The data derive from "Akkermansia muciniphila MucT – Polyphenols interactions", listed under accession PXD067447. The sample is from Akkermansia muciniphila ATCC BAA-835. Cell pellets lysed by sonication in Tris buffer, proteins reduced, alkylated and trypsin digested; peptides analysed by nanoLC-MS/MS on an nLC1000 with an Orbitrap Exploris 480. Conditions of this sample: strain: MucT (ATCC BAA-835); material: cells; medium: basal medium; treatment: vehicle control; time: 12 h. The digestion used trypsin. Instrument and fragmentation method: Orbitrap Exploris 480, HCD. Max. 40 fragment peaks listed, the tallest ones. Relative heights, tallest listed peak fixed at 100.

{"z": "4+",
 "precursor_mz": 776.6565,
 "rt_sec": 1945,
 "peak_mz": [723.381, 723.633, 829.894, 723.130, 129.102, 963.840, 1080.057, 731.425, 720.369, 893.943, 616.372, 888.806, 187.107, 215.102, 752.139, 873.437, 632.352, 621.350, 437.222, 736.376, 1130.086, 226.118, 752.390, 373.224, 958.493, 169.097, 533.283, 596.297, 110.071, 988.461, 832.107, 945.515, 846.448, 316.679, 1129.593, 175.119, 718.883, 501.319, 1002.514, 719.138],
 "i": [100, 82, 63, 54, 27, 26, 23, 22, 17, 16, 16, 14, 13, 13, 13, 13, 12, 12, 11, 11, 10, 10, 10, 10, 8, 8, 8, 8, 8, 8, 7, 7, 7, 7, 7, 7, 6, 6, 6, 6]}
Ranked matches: {"VDPQGLHVVPFKKPTTEELDHDFLWR": "90%"}
Elemental formula: C144H215N37O40 | Calculated mass: 3102.5927 Da | Mass error: +1.3 ppm | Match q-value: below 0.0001 | Source protein: Nudix hydrolase domain-containing protein (Amuc_0467, B2UNT5) | Protein's organism: Akkermansia muciniphila | Residues whose order the peaks leave open: V1-D2, P3-Q4, G5-L6, H7-V8, P10-K12, P14-L19, F23-W25
Peak identities: 175.12 y1 +R; 621.35 y4 +FLW; 736.38 y5 +D; 873.44 y6 +H; 437.22 y6^2; 988.46 y7 +D; 829.89 y13^2; 893.94 y14^2 +K; 596.30 y14^3; 1080.06 y17^2 +PFK; 720.37 y17^3; 1129.59 y18^2 +V; 832.11 y20^3 +HV; 888.81 y22^3 +GL; 963.84 y24^3 +PQ; 723.13 y24^4; 215.10 b2 +VD; 846.45 b8; 945.52 b9 +V; 187.11 a2; 226.12 internal-PQ; 373.22 internal-PFK; 501.32 internal-PFKK; 533.28 internal-PQGLH; 632.35 internal-PQGLHV; 110.07 imm(H); 723.38 y24^4 M+1; 723.63 y24^4 M+2; 1130.09 y18^2 M+1